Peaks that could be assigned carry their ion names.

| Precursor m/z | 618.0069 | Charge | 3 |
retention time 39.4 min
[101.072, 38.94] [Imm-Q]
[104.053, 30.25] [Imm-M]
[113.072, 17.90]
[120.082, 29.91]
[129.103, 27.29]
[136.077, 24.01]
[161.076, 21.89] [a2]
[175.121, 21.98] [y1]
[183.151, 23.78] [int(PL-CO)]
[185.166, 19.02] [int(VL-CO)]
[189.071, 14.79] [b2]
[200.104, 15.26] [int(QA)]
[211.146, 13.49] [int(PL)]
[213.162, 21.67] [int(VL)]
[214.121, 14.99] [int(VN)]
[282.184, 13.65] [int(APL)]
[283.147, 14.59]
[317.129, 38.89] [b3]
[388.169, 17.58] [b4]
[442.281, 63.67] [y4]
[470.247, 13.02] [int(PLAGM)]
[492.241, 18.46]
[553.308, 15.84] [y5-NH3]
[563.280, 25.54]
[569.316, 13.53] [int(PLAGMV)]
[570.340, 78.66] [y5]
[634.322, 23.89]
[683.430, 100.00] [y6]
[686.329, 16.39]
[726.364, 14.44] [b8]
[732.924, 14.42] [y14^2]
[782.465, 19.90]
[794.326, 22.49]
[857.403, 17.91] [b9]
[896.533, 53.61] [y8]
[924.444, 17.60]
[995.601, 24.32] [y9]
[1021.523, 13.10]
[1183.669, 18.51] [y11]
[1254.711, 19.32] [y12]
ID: GMQAPLAGMVNVLQGPIR, high, 99%
Modified residues: none
Error: +7.0 ppm
Intensity explained: 74%
Protein match: Large ribosomal subunit protein uL10 (rplJ, A0A8S0WWA0)
Taxon: Acididesulfobacillus acetoxydans
Measured neutral mass: 1850.999 Da
Order not shown by the fragments: G1-M2, P5-L6, N11-V12, G15-I17

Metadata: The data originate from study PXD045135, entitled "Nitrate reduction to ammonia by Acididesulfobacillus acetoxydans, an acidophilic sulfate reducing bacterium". Sample source (organism): Acididesulfobacillus acetoxydans. Sample details: strain: DSM 29876; material: cells; medium: anoxic basal medium with glycerol and yeast extract; time: mid-exponential phase; treatment: nitrate as electron acceptor (20 mM nitrate). Digestion was done with trypsin. How were the spectra acquired? On Orbitrap Exploris 480, using HCD.